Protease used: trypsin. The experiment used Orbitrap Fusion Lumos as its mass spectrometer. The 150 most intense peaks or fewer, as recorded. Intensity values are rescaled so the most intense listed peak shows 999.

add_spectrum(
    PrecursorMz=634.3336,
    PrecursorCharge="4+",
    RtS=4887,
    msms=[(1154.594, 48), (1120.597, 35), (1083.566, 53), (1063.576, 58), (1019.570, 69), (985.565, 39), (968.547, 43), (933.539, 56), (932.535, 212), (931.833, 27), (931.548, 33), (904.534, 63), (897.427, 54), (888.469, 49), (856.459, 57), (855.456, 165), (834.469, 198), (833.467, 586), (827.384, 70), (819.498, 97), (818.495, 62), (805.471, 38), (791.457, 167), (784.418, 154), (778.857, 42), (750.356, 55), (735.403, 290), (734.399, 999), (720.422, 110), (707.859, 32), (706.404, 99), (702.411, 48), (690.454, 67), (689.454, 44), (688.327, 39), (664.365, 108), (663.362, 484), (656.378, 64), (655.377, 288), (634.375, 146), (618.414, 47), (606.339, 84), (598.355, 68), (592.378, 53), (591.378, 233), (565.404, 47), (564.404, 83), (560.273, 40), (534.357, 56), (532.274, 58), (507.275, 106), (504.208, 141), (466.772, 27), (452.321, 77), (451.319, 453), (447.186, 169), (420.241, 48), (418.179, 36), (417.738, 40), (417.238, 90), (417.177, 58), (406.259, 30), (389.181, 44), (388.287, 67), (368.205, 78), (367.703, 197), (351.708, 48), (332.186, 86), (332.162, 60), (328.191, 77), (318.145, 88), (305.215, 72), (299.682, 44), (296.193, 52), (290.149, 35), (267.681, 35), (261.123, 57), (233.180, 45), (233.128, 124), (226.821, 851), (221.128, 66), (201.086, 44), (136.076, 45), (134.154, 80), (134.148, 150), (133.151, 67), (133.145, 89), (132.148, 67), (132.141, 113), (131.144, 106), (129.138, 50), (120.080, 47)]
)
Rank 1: [TMTpro]-DSVGAVVMGPYADLAEGM[Oxidation]K[TMTpro] [firm, 99%]
Modifications: a TMTpro tag on the N-terminus, oxidation on M18 and a TMTpro tag on K19; Precursor mass error: -0.0 ppm; Share of listed intensity explained: 70%; Cleavages seen: 17 of 18; Order taken from the database: P10-Y11
Ion assignments:
| m/z | ion |
|---|---|
| 734.399 | b5 |
| 833.467 | b6 |
| 663.362 | b4 |
| 451.319 | y1 |
| 735.403 | b5 13C |
| 655.377 | y3 |
| 591.378 | y3-CH4SO |
| 932.535 | b7 |
| 834.469 | b6 13C |
| 447.186 | internal PYAD |
| 791.457 | y5-CH4SO |
| 855.456 | y5 |
| 784.418 | y4 |
| 134.148 | tag reporter |
| 233.128 | internal PY-CO |
| 132.141 | tag reporter |
| 720.422 | y4-CH4SO |
| 664.365 | b4 13C |
| 507.275 | b2 |
| 131.144 | tag reporter |
| 706.404 | a5 |
| 133.145 | tag reporter |
| 318.145 | internal GPY |
| 606.339 | b3 |
| 134.154 | tag reporter |
| 452.321 | y1 13C |
| 328.191 | y3^2 |
| 305.215 | whole tag |
| 1019.570 | y7-CH4SO |
| 598.355 | y2 |
| 132.148 | tag reporter |
| 133.151 | tag reporter |
| 656.378 | y3 13C |
| 332.162 | internal PYA |
| 1063.576 | b8 |
| 856.459 | y5 13C |
| 261.123 | internal PY |
| 933.539 | b7 13C |
| 534.357 | y2-CH4SO |
| 592.378 | y3-CH4SO 13C |
| 1083.566 | y7 |
| 296.193 | y3-CH4SO^2 |
| 129.138 | tag reporter |
| 1154.594 | y8 |
| 420.241 | b1 |
| 136.076 | Imm-Y |
| 299.682 | y2^2 |
| 201.086 | internal AE |
| 389.181 | internal GPYA |
| 968.547 | y6 |
| 560.273 | internal PYADL |
| 805.471 | a6 |
| 267.681 | y2-CH4SO^2 |
| 1120.597 | b9 |
| 707.859 | y10^2 |